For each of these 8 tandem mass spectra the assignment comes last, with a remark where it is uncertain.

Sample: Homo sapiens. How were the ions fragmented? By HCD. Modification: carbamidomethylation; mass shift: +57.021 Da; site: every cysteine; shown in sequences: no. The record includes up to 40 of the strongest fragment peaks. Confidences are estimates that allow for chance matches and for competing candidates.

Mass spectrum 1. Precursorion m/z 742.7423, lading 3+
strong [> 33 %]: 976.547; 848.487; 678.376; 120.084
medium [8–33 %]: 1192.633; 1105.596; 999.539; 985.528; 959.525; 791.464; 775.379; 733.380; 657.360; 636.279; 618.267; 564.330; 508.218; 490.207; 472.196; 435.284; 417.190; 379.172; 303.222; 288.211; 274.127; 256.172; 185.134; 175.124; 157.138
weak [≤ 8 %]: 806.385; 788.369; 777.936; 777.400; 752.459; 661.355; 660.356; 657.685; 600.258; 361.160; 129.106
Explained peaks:
660.36  y5-H2O
Top candidate: [Acetyl]-KFALLKGSFSEQGINEFLR [0.60]

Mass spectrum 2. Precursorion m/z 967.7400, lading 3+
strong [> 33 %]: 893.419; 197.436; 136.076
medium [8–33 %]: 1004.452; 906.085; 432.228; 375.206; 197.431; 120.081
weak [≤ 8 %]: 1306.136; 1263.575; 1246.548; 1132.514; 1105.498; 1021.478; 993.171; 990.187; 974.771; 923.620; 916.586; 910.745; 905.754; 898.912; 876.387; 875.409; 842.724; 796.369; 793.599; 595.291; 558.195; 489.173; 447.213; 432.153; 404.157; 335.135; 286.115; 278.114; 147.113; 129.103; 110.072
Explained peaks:
147.11  y1 +K
375.21  y3 +PM
432.23  y4 +G
595.29  y5 +Y
796.37  y7 +SN
893.42  y8 +P
447.21  y8^2
1021.48  y9 +Q
1263.58  y11 +NQ
286.12  b4
129.10  y1-H2O
875.41  y8-H2O
876.39  y8-NH3
1004.45  y9-NH3
1132.51  y10-NH3
1246.55  y11-NH3
432.15  b5-NH3
489.17  b6-NH3
278.11  int NY
335.14  int GNY
120.08  immonium F
136.08  immonium Y
Top candidate: GGGNYGSGNYNDFGNYNQQPSNYGPMK picked at isotope +1 [0.50]; else GGGNYGSGNYN[Deamidated]DFGNYNQQPSNYGPMK [0.15]; else GGGNYGSGN[Deamidated]YNDFGNYNQQPSNYGPMK [0.10]; else GGGNYGSGNYNDFGN[Deamidated]YNQQPSNYGPMK [0.10]
From protein: Heterogeneous nuclear ribonucleoproteins A2/B1 (HNRNPA2B1, P22626)
Position in protein: 291-317

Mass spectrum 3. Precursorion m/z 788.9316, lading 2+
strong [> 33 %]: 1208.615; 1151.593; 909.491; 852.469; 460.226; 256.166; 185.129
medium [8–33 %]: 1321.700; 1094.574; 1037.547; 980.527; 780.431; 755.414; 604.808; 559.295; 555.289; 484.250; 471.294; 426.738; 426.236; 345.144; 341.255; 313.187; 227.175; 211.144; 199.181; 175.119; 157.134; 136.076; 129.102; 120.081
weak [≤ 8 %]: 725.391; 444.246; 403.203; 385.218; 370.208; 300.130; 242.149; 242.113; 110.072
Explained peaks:
175.12  y1 +R
403.20  y5
460.23  y6 +G
559.30  y7 +V
755.41  y9 +PV
852.47  y10 +P
426.74  y10^2
909.49  y11 +G
980.53  y12 +A
1037.55  y13 +G
1094.57  y14 +G
1151.59  y15 +G
1208.62  y16 +G
604.81  y16^2
1321.70  y17 +L
185.13  b2 +IA
256.17  b3 +A
725.39  b10
157.13  a2
242.15  int ALG
313.19  int AALG
Top candidate: IAALGGGGAGPPVVGGGGGR [0.99]
Cleavages seen: 14 of 19
From protein: Oxysterol-binding protein 1 (OSBP, P22059)
Position in protein: 17-36
Order not shown by the fragments: I1-A2, P12-V13

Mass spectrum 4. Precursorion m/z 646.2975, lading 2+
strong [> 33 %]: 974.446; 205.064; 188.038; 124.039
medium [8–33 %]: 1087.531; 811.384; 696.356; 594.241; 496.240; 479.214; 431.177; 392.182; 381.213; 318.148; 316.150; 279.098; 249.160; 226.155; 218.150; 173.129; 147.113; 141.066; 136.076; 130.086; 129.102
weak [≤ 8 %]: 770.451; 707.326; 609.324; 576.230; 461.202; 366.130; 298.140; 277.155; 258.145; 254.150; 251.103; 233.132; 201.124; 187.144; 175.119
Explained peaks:
147.11  y1 +K
218.15  y2 +A
381.21  y3 +Y
496.24  y4 +D
609.32  y5 +L
696.36  y6 +S
811.38  y7 +D
974.45  y8 +Y
1087.53  y9 +I
205.06  b2 +GM[Oxidation]
318.15  b3 +I
129.10  y1-H2O
130.09  y1-NH3
201.12  y2-NH3
479.21  y4-NH3
141.07  b2-CH4SO
254.15  b3-CH4SO
249.16  int IY-CO
251.10  int YD-CO
277.16  int IY
279.10  int YD
298.14  int DSL-H2O
316.15  int DSL
366.13  int YDS
392.18  int IYD
431.18  int DSLD
136.08  immonium Y
Top candidate: GM[Oxidation]IYDSLDYAK [0.99]
Cleavages seen: 9 of 10
From protein: Small ribosomal subunit protein eS24 (RPS24, P62847)
Position in protein: 73-83
Order not shown by the fragments: G1-M2

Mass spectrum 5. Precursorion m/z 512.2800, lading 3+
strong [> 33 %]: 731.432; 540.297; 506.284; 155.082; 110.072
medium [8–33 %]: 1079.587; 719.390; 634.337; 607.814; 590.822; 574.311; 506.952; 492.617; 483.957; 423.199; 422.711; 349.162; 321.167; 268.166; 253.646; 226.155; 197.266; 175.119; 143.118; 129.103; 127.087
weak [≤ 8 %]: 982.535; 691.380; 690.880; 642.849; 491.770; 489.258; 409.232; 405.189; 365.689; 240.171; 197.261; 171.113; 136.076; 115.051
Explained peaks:
175.12  y1 +R
409.23  y3 +PH
506.28  y4 +P
253.65  y4^2
731.43  y6 +PK
982.54  y9 +GGH
491.77  y9^2
1079.59  y10 +P
540.30  y10^2
590.82  y11^2 +T
634.34  y12^2 +S
690.88  y13^2 +L
719.39  y14^2 +G
155.08  b2 +PG
268.17  b3 +L
489.26  y4-NH3
127.09  a2
240.17  a3
115.05  int GG
143.12  int GL-CO
171.11  int GL
226.16  int PK
349.16  int PGGH
574.31  int PGGHPK
110.07  immonium H
691.38  y13^2 iso1
Top candidate: PGLSTPGGHPKPPHR [0.99]
Cleavages seen: 10 of 14
From protein: Splicing factor, proline- and glutamine-rich (SFPQ, P23246)
Position in protein: 222-236
Order not shown by the fragments: G7-H9, P10-K11, P13-H14

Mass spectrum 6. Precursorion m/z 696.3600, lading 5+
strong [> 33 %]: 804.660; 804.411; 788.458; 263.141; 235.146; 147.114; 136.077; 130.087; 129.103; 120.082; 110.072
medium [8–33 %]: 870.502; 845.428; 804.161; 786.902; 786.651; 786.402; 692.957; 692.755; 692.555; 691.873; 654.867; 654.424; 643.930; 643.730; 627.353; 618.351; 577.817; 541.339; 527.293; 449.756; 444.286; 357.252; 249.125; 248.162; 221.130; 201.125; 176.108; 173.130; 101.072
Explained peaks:
147.11  y1 +K
248.16  y2 +T
444.29  y4 +PV
618.35  y6 +SS
788.46  y8 +GL
527.29  y10^2 +HQ
577.82  y11^2 +T
627.35  y12^2 +V
691.87  y13^2 +E
129.10  y1-H2O
130.09  y1-NH3
449.76  y9-H2O^2
692.96  precursor-NH3^5
173.13  int LS-CO
201.13  int LS
235.15  int VY-CO
263.14  int VY
101.07  immonium Q
110.07  immonium H
136.08  immonium Y
Top candidate: STLTLSKADYEKHKVYACEVTHQGLSSPVTK [0.90]
Cleavages seen: 9 of 30
Order not shown by the fragments: S1-C18, H22-Q23, G24-L25, P28-V29

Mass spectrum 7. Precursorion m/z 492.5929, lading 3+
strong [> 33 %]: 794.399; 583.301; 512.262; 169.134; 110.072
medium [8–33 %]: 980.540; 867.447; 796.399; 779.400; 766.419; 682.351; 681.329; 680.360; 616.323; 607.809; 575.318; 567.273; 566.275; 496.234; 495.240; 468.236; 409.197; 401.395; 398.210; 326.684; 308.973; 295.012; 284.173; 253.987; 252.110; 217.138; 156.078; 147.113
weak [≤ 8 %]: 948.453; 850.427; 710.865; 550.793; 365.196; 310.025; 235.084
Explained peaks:
147.11  y1 +K
284.17  y2 +H
398.21  y3 +N
512.26  y4 +N
583.30  y5 +A
796.40  y7 +NV
867.45  y8 +A
980.54  y9 +L
616.32  y11^2 +NH
496.23  b4
680.36  b6 +LA
794.40  b7 +N
495.24  y4-NH3
566.28  y5-NH3
850.43  y8-NH3
550.79  y10-NH3^2
607.81  y11-NH3^2
217.14  a2
252.11  int NH
365.20  int NHL
110.07  immonium H
Top candidate: LMNHLANVANNHK [0.99]
Cleavages seen: 10 of 12
From protein: Rho GTPase-activating protein 26 (ARHGAP26, Q9UNA1)
Position in protein: 507-519
Order not shown by the fragments: L1-M2, N3-H4

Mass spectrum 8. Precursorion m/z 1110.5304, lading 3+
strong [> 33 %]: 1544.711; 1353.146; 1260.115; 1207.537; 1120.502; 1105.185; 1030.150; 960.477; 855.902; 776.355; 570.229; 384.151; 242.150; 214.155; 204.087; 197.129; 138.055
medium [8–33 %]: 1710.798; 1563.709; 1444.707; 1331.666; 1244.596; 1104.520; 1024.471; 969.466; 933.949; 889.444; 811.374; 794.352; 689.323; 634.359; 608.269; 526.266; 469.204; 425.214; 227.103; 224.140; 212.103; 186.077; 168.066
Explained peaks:
1563.71  y13
1710.80  y14 +F
855.90  y14^2
933.95  y16^2 +GV
969.47  y17^2 +A
1260.12  y22^2
1353.15  y23^2 +W
1544.71  y27^2
1030.15  y27^3
242.15  b2 +QL
811.37  b7
224.14  b2-H2O
608.27  b6-NH3
794.35  b7-NH3
214.16  a2
1104.52  precursor-H2O^3
384.15  int PNGD
469.20  int PQEN
570.23  int PNGDW
Top candidate: QLPNGDWPQENIAGVFNKSCAISYTSYRN [0.90]
Cleavages seen: 7 of 28
From protein: Lanosterol synthase (LSS, P48449)
Position in protein: 681-709
Order not shown by the fragments: Q1-L2, P3-D6, P8-I12, G14-V15, N17-N29